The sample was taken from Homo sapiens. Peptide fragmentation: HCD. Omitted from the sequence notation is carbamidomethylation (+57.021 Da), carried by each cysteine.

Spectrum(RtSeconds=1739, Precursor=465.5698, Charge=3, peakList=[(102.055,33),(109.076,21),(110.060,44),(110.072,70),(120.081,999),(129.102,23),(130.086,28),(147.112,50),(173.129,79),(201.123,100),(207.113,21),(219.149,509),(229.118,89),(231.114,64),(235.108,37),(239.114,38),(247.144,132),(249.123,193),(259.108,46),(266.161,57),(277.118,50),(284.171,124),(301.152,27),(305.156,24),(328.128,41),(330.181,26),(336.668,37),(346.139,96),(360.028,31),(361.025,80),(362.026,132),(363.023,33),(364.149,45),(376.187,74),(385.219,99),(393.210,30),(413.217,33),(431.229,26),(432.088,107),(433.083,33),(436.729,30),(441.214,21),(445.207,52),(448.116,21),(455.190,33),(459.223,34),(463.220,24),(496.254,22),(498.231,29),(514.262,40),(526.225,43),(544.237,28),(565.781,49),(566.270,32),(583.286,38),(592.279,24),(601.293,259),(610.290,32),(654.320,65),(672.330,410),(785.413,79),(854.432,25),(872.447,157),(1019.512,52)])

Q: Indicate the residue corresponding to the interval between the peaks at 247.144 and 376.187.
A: With a residue mass of 129.043, glutamate (E) matches the gap of 129.043.

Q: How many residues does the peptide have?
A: Residue count: 12.

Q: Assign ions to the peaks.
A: {"147.112": "y1", "284.171": "y2", "385.219": "y3", "514.262": "y4", "601.293": "y5", "301.152": "y5 2+", "672.330": "y6", "336.668": "y6 2+", "785.413": "y7", "393.210": "y7 2+", "872.447": "y8", "436.729": "y8 2+", "1019.512": "y9", "247.144": "b2", "376.187": "b3", "610.290": "b5", "129.102": "y1-H2O", "130.086": "y1-NH3", "266.161": "y2-H2O", "496.254": "y4-H2O", "249.123": "y4-NH3 2+", "583.286": "y5-H2O", "654.320": "y6-H2O", "854.432": "y8-H2O", "565.781": "y10-H2O 2+", "566.270": "y10-NH3 2+", "592.279": "b5-H2O", "219.149": "a2", "173.129": "int. SI-CO", "201.123": "int. SI", "207.113": "int. FS-CO", "229.118": "int. VE", "235.108": "int. FS", "239.114": "int. TH", "259.108": "int. EF-H2O", "277.118": "int. EF", "346.139": "int. EFS-H2O", "364.149": "int. EFS", "455.190": "int. SETH", "463.220": "int. VEFS", "102.055": "imm(E)", "110.072": "imm(H)", "120.081": "imm(F)"}

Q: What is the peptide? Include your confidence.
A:
#1 FVEFSIASETHK - very strong